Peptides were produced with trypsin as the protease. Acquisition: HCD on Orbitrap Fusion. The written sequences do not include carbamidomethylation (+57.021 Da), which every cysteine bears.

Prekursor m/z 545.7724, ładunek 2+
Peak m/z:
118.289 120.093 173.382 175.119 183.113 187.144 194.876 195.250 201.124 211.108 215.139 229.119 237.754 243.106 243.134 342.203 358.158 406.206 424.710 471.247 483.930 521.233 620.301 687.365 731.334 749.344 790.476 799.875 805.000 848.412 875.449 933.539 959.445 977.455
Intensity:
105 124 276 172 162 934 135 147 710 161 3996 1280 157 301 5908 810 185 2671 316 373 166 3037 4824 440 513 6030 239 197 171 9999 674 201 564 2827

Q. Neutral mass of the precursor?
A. By the relation M = (m/z − 1.00728) × 2, M is 1089.530 Da.

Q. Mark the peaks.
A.
175.119	y(1)
201.124	internal EV-CO
211.108	internal EV-H2O
215.139	a(2)
229.119	internal EV
243.134	b(2)
342.203	b(3)
406.206	y(4)
424.710	y(8) 2+
471.247	b(4)
521.233	y(5)
620.301	y(6)
731.334	y(7)-H2O
749.344	y(7)
848.412	y(8)
959.445	y(9)-H2O
977.455	y(9)

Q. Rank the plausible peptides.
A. IEVEVDGSSR
Conf.: 0.99

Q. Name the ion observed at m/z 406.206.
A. m/z 406.206 is identified as y(4), representing the last 4 residues (GSSR), charge 1+.

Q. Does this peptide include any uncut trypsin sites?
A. No missed cleavages.

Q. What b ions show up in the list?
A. b2, b3 and b4.

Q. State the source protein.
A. Ribosome maturation factor RimP (rimP, A0A0D8FVX1), residues 122 to 131.